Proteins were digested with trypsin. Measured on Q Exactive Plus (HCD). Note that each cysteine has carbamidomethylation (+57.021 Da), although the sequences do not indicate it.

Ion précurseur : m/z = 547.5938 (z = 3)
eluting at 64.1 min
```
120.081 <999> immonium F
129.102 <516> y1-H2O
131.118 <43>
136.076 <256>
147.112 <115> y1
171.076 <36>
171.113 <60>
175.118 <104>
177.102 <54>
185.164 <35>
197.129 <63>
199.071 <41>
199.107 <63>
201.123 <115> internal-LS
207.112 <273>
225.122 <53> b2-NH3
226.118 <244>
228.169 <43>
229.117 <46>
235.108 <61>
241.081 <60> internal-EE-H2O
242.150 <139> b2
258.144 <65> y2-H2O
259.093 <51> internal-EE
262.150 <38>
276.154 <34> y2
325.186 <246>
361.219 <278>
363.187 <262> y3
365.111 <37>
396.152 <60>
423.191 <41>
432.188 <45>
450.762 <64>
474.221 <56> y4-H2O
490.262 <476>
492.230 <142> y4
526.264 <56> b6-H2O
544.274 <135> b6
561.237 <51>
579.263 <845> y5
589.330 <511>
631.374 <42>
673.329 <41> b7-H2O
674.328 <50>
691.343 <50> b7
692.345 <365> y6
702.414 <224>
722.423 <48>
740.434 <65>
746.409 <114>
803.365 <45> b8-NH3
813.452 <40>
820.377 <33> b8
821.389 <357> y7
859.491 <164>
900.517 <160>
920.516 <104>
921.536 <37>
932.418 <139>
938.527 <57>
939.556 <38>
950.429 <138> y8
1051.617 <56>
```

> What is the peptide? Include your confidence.
LQSGTGFEELSESEK
Assignment confidence: 99%
Competing matches: none in contention
Probable co-eluting peptide: KVPQVSTPTLVEVSR (3+, m/z 547.32): y1 175.118, b2 228.169, y2 262.150, y3 361.219, y4 490.262, y5 589.330, y6 702.414, b7 740.434, y8 900.517, b9 938.527, b10 1051.617